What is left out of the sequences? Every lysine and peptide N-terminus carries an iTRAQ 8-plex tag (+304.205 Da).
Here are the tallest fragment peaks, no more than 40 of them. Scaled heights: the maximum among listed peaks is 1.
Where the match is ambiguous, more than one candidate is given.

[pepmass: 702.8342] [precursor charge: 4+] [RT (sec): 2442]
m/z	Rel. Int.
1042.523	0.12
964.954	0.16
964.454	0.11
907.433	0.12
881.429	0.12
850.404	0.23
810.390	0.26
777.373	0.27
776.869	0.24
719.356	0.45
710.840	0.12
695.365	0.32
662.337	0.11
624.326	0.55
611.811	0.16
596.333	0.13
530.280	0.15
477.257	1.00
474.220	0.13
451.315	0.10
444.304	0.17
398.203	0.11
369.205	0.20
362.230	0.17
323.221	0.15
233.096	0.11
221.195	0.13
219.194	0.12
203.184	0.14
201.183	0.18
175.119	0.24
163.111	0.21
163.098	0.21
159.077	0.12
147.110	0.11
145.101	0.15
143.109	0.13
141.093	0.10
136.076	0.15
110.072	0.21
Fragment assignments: 175.119: y1; 444.304: y3; 530.280: y9^2+; 611.811: y10^2+; 662.337: y11^2+; 719.356: y12^2+; 776.869: y13^2+; 850.404: y14^2+; 907.433: y15^2+; 964.454: y16^2+; 362.230: b1; 477.257: b2; 624.326: b3; 695.365: b4; 810.390: b5; 881.429: b6; 1042.523: y9-NH3; 710.840: y12-NH3^2+; 596.333: a3; 136.076: immonium Y; 777.373: y13^2+ isotope; 964.954: y16^2+ isotope
Likeliest peptide: GDFAN[Deamidated]ANNFDNTYGQVSEDLRR 0.98
PTMs: deamidation on N5
Formula: C112[13C]7H178N35[15N]O43
Calculated monoisotopic mass: 2807.3054 Da
Bond coverage: 15 of 21
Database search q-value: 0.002
Order not fixed by the main ion series: G14-D19, L20-R21

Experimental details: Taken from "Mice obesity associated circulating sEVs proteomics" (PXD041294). Plasma/serum diluted in PBS, differential centrifugation, ultracentrifugation at 160,000 x g with 0.22 µm filtration to isolate sEVs; trypsin digestion, iTRAQ 8-plex labelling, two-dimensional LC, Q Exactive Orbitrap DDA top 20. Experimental condition: organism: Mus musculus; strain: C57BL/6; material: circulating small extracellular vesicles from blood; extract: ultracentrifugation-purified small extracellular vesicles, tryptic peptides; diet: control diet and high fat diet samples mixed (iTRAQ). The peptides come from proteins digested with trypsin. Instrument for these spectra: Q Exactive.